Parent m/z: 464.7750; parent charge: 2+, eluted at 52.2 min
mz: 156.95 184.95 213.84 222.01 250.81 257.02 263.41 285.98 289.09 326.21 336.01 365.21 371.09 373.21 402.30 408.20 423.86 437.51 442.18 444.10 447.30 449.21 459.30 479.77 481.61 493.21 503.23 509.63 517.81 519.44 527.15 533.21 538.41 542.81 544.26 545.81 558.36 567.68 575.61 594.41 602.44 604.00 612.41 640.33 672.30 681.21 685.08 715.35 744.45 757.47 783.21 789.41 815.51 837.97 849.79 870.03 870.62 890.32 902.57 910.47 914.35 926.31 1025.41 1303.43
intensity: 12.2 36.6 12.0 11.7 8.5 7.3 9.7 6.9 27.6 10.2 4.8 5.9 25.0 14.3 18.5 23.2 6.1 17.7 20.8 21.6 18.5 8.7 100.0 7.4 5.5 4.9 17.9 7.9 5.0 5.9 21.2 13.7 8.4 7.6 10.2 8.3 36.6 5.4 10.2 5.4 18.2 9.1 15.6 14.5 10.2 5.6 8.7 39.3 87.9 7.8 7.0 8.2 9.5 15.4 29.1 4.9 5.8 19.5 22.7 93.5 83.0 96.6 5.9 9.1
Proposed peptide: IAGEVGLGGR
Certainty: 0.99
Modified residues: none
Chemical formula: C39H69N13O13
Precursor error: +23.3 ppm
Explained intensity: 35%
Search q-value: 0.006
Labelled peaks: 156.95 (a2 or y1-H2O) | 184.95 (b2) | 289.09 (y3) | 371.09 (b4) | 402.30 (y4) | 408.20 (y9++) | 442.18 (y5-NH3 or a5) | 459.30 (y5) | 527.15 (b6) | 558.36 (y6) | 640.33 (b7) | 744.45 (y8) | 815.51 (y9)

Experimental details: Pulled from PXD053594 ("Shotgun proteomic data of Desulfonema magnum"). This one is from Desulfonema magnum str. Montpellier. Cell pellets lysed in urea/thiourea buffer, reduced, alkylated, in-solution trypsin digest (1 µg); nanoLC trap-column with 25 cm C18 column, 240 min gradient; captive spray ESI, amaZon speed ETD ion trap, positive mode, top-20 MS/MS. Sample details: material: cells; medium: malate; extract: whole-cell lysate, in-solution tryptic digest (shotgun). Proteolysis was carried out with trypsin. The measurements were made on Bruker Daltonics amaZon series. The fragment scans are low resolution (about ±0.5 m/z).